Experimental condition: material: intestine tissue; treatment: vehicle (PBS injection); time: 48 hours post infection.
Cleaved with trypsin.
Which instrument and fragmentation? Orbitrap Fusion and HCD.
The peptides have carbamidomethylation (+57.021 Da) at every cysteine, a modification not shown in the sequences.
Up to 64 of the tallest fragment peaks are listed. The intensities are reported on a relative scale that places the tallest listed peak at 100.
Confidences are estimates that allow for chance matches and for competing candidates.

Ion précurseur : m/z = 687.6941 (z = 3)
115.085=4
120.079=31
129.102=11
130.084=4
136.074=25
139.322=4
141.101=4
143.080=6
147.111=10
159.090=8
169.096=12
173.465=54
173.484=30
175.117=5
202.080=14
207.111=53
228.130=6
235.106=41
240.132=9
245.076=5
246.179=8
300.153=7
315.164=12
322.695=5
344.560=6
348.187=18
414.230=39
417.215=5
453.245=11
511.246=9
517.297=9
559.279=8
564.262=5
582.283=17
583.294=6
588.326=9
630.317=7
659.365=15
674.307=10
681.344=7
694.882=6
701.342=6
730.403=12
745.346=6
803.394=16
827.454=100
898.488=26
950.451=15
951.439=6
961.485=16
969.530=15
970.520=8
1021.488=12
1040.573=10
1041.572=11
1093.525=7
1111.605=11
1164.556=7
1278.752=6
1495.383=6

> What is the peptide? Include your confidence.
AYLADPTAFAAAAPAAAAAEVK
How sure: 0.99
Competing matches: none close

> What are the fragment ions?
internal AA-CO 115.085
F immonium 120.079
y1-H2O 129.102
y1-NH3 130.084
Y immonium 136.074
internal AP-CO 141.101
internal AA 143.080
y1 147.111
internal AP 169.096
a2 207.111
b2 235.106
internal AAP 240.132
y2 246.179
internal LAD 300.153
b3 348.187
y9++ 414.230
y5 517.297
internal PTAFAA 559.279
y6 588.326
y7 659.365
y8 730.403
b8 803.394
y9 827.454
y10 898.488
b9 950.451
y11 969.530
b10 1021.488
y12 1040.573
y12 isotope 1041.572
y13 1111.605

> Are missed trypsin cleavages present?
Zero missed sites.

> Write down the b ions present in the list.
b2, b3, b8, b9 and b10.

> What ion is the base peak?
m/z 827.454 corresponds to y9, i.e. the last 9 residues (PAAAAAEVK), charge 1+.